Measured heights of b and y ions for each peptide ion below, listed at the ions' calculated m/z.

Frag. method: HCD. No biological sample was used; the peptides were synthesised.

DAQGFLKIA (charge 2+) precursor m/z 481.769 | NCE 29
187.071,74% <b2>;
203.139,46% <y2>;
296.197,3% <y5++>;
315.130,30% <b3>;
331.234,68% <y3>;
372.151,21% <b4>;
380.703,7% <b7++>;
388.737,27% <y7++>;
424.255,1% <y8++>;
437.245,1% <b8++>;
444.318,28% <y4>;
519.220,34% <b5>;
591.386,17% <y5>;
632.304,51% <b6>;
648.408,100% <y6>;
760.399,19% <b7>;
776.466,17% <y7>;
873.483,20% <b8>

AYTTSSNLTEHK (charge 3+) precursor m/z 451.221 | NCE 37
147.113,9% <y1>;
207.111,100% <y3++>;
235.108,14% <b2>;
284.172,48% <y2>;
336.155,1% <b3>;
413.214,10% <y3>;
414.714,2% <y7++>;
458.230,5% <y8++>;
508.754,1% <y9++>;
514.262,33% <y4>;
524.235,2% <b5>;
627.346,17% <y5>;
741.389,13% <y6>;
828.421,15% <y7>;
915.453,27% <y8>;
1016.501,5% <y9>

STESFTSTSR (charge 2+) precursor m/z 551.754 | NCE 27
175.119,3% <y1>;
189.087,36% <b2>;
262.151,9% <y2>;
276.143,1% <y5++>;
318.130,10% <b3>;
349.677,2% <y6++>;
363.199,13% <y3>;
393.193,1% <y7++>;
405.162,9% <b4>;
450.231,35% <y4>;
457.714,5% <y8++>;
508.238,4% <y9++>;
551.278,100% <y5>;
653.278,2% <b6>;
698.347,43% <y6>;
740.310,1% <b7>;
785.379,90% <y7>;
914.421,67% <y8>;
1015.469,1% <y9>

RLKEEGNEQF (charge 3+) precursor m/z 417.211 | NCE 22
166.086,100% <y1>;
264.169,1% <b4++>;
270.192,13% <b2>;
294.145,2% <y2>;
328.690,3% <b5++>;
357.201,3% <b6++>;
398.287,3% <b3>;
414.222,47% <b7++>;
478.743,92% <b8++>;
527.330,3% <b4>;
542.773,90% <b9++>;
656.373,3% <b5>;
713.394,1% <b6>;
827.437,2% <b7>;
956.480,2% <b8>

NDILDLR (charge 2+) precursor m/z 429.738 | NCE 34
175.119,30% <y1>;
288.203,100% <y2>;
403.230,14% <y3>;
456.245,3% <b4>;
571.272,11% <b5>

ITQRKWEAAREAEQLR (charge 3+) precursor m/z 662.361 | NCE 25
175.119,97% <y1>;
416.262,23% <y3>;
499.299,7% <b4>;
522.283,100% <y9++>;
616.341,8% <y5>;
620.849,16% <b10++>;
679.844,7% <y11++>;
685.370,5% <b11++>;
743.892,13% <y12++>;
745.384,10% <y6>;
785.410,31% <b13++>;
849.440,12% <b14++>;
905.982,26% <b15++>;
942.516,30% <b7>